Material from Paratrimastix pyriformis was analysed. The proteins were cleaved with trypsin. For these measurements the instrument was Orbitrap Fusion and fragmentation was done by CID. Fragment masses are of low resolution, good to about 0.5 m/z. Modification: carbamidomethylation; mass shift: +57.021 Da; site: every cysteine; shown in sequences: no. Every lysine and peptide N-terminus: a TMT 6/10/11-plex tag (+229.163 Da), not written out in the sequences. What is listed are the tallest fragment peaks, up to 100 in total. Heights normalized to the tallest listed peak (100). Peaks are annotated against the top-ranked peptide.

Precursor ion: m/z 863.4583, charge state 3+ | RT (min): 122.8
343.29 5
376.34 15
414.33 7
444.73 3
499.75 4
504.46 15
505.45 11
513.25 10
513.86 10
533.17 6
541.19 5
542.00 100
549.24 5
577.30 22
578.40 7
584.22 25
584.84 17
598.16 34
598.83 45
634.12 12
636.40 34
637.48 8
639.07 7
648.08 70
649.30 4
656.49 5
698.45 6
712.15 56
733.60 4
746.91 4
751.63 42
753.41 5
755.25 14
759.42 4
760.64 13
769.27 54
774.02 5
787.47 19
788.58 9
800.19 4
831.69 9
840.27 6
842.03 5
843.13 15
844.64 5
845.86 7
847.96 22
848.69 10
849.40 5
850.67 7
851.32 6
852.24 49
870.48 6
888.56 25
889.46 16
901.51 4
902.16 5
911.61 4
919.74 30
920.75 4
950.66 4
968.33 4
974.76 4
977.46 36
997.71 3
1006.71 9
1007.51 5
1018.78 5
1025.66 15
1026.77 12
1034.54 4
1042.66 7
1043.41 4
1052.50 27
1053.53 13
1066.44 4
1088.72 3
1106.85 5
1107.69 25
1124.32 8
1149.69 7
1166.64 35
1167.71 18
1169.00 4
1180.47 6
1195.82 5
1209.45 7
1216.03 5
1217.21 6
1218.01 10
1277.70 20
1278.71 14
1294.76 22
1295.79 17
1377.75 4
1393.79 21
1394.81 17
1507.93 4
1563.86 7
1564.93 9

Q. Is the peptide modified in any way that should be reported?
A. The answer is no.

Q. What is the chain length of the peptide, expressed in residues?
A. The peptide has 18 residues.

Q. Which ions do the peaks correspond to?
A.
542.00: b(8)(2+)
648.08: b(10)(2+)
712.15: b(11)(2+)
769.27: b(12)(2+)
598.83: b(9)(2+)
751.63: y(4)
977.46: b(15)(2+)
1166.64: y(7)
636.40: y(3)
919.74: b(14)(2+)
1052.50: y(6)
888.56: b(6)
1294.76: b(10) or y(8)
577.30: b(3)
1393.79: y(9)
787.47: b(5)
1167.71: y(7) M+1
1394.81: y(9) M+1
889.46: b(6) M+1
376.34: y(1)
1025.66: b(7)
1053.53: y(6) M+1
1026.77: b(7) M+1
513.25: b(7)(2+)
1006.71: y(15)(2+)
788.58: b(5) M+1
637.48: y(3) M+1
414.33: b(2)
578.40: b(3) M+1
1042.66: b(16)(2+)
1563.86: y(11)
870.48: b(6)-H2O
656.49: b(4)-H2O
343.29: b(1)
849.40: y(5)-NH3
1195.82: b(9)
901.51: y(13)(2+)
1034.54: y(6)-H2O

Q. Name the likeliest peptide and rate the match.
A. LAYPITHGIVQNWDDMEK (99%)

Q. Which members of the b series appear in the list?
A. b1, b2, b3, b5, b6, b7, b8, b9, b10, b11, b12, b14, b15 and b16.